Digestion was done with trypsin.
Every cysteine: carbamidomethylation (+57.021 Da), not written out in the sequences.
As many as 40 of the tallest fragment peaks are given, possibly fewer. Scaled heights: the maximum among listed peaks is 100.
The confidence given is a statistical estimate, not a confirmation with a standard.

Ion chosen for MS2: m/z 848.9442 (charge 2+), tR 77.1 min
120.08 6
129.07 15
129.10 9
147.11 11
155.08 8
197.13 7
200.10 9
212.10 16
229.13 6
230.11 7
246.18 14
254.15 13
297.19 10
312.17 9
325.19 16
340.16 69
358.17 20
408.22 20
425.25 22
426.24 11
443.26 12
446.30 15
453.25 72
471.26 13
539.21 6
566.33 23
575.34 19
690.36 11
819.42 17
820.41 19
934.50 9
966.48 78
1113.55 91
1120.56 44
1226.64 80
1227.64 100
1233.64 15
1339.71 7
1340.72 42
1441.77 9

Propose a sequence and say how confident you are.
GAAGTILFFEDETVVK [confident, 99%]

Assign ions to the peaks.
ion	m/z
imm F	120.08
b2	129.07
y1-H2O	129.10
y1	147.11
b3	200.10
internal-AGT-H2O	212.10
internal-AGT	230.11
y2	246.18
b5-H2O	340.16
b5	358.17
a6	443.26
y4	446.30
b6-H2O	453.25
b6	471.26
internal-FFED	539.21
b7-H2O	566.33
y5	575.34
y6	690.36
y8	966.48
y9	1113.55
y10	1226.64
y10+i	1227.64
y11	1339.71

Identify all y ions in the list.
y1, y2, y4, y5, y6, y8, y9, y10 and y11.

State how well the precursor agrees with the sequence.
The calculated m/z comes out at 848.9433, for an error of +1.1 ppm.

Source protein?
Nitroreductase domain-containing protein (SMACR_02558, A0A8S8ZEZ1), residues 157 to 172.